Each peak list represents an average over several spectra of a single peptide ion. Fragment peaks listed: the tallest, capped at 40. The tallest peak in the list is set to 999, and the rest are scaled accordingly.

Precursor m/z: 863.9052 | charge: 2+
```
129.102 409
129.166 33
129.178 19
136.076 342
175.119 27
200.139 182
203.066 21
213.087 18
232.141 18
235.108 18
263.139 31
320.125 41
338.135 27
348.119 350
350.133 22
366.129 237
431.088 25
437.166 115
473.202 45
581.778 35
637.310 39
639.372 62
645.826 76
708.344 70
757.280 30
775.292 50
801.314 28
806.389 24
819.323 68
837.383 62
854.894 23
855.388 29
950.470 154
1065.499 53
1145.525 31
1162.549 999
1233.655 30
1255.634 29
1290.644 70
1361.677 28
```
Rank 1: DSYAKPDIEANYQGR (confident)
Theoretical neutral mass: 1725.7958 Da
Matched intensity: 77%
Bonds covered: 12 of 14
From protein: Outer membrane protein Slp (slp, P37194)
Organism: Escherichia coli
Residues the ladder does not order: N11-Q13
Annotation:
y10	1162.549
b3-H2O	348.119
imm(Y)	136.076
b3	366.129
int(AK)	200.139
y8	950.470
b4	437.166
y11++	645.826
y6	708.344
y11	1290.644
y7	837.383
y9	1065.499
y5	637.310
y10++	581.778
y10-NH3	1145.525
prec-NH3++	855.388
y12	1361.677
y1	175.119
a3	338.135
y14++	806.389
prec-H2O++	854.894
b2	203.066
y2	232.141
int(PD)	213.087
int(YA)	235.108

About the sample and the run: Species: Escherichia coli. Fragmentation = HCD.